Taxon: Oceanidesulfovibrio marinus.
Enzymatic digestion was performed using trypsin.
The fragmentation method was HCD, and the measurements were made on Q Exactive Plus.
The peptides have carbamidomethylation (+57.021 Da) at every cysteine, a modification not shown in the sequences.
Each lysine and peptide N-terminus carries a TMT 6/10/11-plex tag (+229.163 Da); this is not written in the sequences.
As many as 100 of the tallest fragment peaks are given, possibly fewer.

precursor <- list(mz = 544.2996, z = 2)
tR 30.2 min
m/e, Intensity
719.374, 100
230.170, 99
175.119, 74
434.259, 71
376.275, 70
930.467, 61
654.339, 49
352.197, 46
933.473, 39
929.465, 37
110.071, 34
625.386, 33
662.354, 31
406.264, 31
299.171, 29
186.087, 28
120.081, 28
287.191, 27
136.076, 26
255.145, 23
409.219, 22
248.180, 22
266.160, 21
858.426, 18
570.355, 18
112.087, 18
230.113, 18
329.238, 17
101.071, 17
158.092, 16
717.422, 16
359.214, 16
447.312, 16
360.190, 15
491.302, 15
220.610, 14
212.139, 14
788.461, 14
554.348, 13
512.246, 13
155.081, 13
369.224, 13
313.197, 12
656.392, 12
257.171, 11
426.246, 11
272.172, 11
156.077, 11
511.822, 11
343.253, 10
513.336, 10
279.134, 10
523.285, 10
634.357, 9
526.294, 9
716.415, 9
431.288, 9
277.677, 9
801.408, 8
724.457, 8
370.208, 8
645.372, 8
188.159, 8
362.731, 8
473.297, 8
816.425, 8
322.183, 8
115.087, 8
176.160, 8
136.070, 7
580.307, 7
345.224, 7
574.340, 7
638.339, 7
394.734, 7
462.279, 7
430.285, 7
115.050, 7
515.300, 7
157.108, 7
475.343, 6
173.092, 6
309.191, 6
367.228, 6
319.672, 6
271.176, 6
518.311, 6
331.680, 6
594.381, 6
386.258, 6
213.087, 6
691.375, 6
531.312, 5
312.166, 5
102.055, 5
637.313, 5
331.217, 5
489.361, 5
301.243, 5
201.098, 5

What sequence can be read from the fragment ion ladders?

The precursor has m/z 544.2996 and charge 2+, which gives a neutral mass of 1086.585 Da.

The y series goes from the C-terminus, and its starting value is water plus a proton (19.018):
y1 175.119: +156.101 = R
y2 272.172: +97.053 = P
y3 369.224: +97.052 = P
y4 426.246: +57.022 = G
y6 654.339: +228.093 = tentatively D + L/I, or E + V, or M + P, or N + N, order unknown
y7 801.408: +147.069 = F
Taking the last y ion from MH+ leaves 286.18 = G with the terminal +229.16

The b-ion series, read from the N-terminus, with a start of 1.007 (one proton):
b1 287.191: +286.184 = G with the terminal +229.16
b2 434.259: +147.068 = F
b3 531.312: +97.053 = P
b4 662.354: +131.042 = M
b5 719.374: +57.020 = G
b6 816.425: +97.051 = P
From the final b ion to the full peptide (MH+, water subtracted): 253.16 = tentatively P + R, order unknown

The peptide in the match is GFPMGPPR, at 1086.585 Da by calculation.

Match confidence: near certain
Annotation:
mz,ion
719.374,b5+
230.170,whole tag
175.119,y1+
434.259,b2+
654.339,y6+
352.197,y3-NH3+
662.354,b4+
406.264,a2+
120.081,imm(F)
287.191,b1+
255.145,y2-NH3+
409.219,y4-NH3+
112.087,imm(R-NH3)
158.092,y1-NH3+
369.224,y3+
426.246,y4+
272.172,y2+
634.357,a4+
801.408,y7+
816.425,b6+
157.108,y1-H2O+
691.375,a5+
531.312,b3+
637.313,y6-NH3+